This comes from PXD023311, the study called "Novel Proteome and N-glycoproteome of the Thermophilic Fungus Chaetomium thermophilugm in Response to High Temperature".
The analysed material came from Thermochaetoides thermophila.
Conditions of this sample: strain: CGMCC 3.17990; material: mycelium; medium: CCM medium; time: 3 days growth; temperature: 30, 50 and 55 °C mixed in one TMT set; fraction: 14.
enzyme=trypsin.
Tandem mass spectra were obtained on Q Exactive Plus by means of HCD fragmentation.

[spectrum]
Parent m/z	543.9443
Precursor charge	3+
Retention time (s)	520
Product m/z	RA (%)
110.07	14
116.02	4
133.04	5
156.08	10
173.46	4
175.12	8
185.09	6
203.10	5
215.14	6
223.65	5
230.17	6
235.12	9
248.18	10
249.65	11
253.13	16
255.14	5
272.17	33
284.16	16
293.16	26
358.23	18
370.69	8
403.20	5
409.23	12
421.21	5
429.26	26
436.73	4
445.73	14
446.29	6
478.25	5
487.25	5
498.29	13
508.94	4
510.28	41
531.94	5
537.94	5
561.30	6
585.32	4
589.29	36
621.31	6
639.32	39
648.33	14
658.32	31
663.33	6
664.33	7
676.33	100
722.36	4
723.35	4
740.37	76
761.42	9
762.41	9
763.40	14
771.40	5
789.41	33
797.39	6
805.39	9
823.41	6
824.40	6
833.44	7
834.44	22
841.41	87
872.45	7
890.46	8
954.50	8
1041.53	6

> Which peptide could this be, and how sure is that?
(tmt)-QAC(cam)SLTTETHPR (confidence 99%)

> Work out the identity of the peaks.
b4 = 676.33, y7 = 841.41, y6 = 740.37, y4 = 510.28, y5 = 639.32, b3 = 589.29, y2 = 272.17, b5 = 789.41, b4-H2O = 658.32, b2 = 429.26, b1 = 358.23, imm(H) = 110.07, a4 = 648.33, y3 = 409.23, HP internal = 235.12, a5 = 761.42, y8 = 954.50, b6 = 890.46, y1 = 175.12, y6++ = 370.69, b6-H2O = 872.45, y7-H2O = 823.41, TT-H2O internal = 185.09, y5-H2O = 621.31, a3 = 561.30, LT internal = 215.14, whole tag = 230.17, y9 = 1041.53, imm(C(cam)) = 133.04, b5-H2O = 771.40, y2-NH3 = 255.14, TT internal = 203.10, precursor-H2O+++ = 537.94, y7++ = 421.21, y6-H2O = 722.36, y6-NH3 = 723.35

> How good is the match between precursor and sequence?
The calculated m/z comes out at 543.9454, for an error of -2.0 ppm.

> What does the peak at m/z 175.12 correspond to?
Ion: y1. m/z: 175.12. Corresponds to the last residue (R), charge 1+.

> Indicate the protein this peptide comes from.
Glucanase (CTHT_0031000, G0S477, Chaetomium thermophilum), residues 20 to 31.